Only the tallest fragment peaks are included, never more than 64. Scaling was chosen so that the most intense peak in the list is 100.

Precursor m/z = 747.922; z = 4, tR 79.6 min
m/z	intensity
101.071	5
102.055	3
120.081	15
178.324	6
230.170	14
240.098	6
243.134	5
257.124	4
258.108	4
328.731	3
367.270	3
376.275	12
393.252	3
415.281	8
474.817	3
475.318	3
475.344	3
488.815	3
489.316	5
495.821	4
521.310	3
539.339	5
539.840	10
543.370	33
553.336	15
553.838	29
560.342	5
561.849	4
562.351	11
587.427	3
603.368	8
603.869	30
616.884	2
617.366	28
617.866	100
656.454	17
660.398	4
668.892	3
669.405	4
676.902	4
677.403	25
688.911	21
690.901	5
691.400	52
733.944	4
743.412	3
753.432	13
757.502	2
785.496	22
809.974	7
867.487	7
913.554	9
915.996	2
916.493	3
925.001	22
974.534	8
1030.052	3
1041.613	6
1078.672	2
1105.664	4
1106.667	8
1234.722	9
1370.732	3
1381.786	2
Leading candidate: [+229.1629]-IK[+72.0211]LEQQVDDLEGSLEQEK[+229.1629]K[+229.1629] [0.75]
Neutral mass: 2987.659 Da
Peaks accounted for: 376.275 -> y1; 367.270 -> y2 2+; 495.821 -> y4 2+; 560.342 -> y5 2+; 616.884 -> y6 2+; 660.398 -> y7 2+; 688.911 -> y8 2+; 753.432 -> y9 2+; 809.974 -> y10 2+; 867.487 -> y11 2+; 925.001 -> y12 2+; 974.534 -> y13 2+; 543.370 -> b2; 656.454 -> b3; 328.731 -> b3 2+; 785.496 -> b4; 393.252 -> b4 2+; 913.554 -> b5; 1041.613 -> b6; 521.310 -> b6 2+; 1370.732 -> b9; 915.996 -> y12-H2O 2+; 916.493 -> y12-NH3 2+; 1030.052 -> y14-NH3 2+; 757.502 -> a4; 101.071 -> immonium Q; 102.055 -> immonium E; 230.170 -> intact tag

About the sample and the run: Organism of origin: Mus musculus. Sample conditions: strain: C57BL/6J; material: quadriceps muscle; extract: TiO2 phosphopeptide enrichment (acetyl-lysine flow-through); sex: female; mixed groups: young, aged, aged + Corylin, pooled reference. Digestion: trypsin. Instrument | Orbitrap Fusion Lumos.